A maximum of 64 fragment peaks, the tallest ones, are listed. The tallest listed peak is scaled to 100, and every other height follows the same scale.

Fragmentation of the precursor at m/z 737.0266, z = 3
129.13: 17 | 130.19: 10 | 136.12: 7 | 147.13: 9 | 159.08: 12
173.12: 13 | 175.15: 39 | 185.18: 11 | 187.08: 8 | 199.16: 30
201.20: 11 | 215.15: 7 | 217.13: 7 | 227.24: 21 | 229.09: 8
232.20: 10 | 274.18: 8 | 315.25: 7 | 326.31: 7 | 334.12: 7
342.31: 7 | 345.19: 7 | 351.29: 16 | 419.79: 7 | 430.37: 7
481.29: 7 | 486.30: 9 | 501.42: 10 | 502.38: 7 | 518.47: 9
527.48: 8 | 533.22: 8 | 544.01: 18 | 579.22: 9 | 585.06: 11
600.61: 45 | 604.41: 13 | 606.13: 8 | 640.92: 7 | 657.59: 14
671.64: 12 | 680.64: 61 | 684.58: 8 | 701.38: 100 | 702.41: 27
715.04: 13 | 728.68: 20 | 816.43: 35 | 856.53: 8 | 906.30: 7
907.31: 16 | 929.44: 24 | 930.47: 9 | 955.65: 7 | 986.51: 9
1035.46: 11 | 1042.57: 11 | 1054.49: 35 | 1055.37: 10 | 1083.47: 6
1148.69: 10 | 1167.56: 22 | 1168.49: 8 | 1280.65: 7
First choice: KSTSSDMTSEILLDPAQTER
Estimated confidence: near certain, 99%
Close rivals: -
Elemental formula: C90H153N25O37S; Calculated mass: 2208.0580 Da; Matched intensity: 44%; Bond coverage: 10 of 19; Measured neutral mass: 2208.058 Da; Order not fixed by the main ion series: K1-T3, S4-T8, S9-E10, Q17-E19
Assigned peaks:
159.08 → b3²⁺
175.15 → y1
199.16 → b2-NH3
351.29 → y6²⁺
419.79 → b8²⁺
533.22 → y4
604.41 → y5
640.92 → b12²⁺
701.38 → y6
702.41 → y6 13C
816.43 → y7
929.44 → y8
930.47 → y8 13C
1042.57 → y9
1054.49 → b10
1055.37 → b10 13C
1167.56 → b11
1168.49 → b11 13C
1280.65 → b12

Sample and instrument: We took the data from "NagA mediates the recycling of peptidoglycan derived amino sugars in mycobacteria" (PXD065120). Sample organism: Mycolicibacterium smegmatis. Enzyme used for proteolysis: trypsin. Spectrometer: Orbitrap Fusion. Fragment m/z values are accurate only to about 0.5.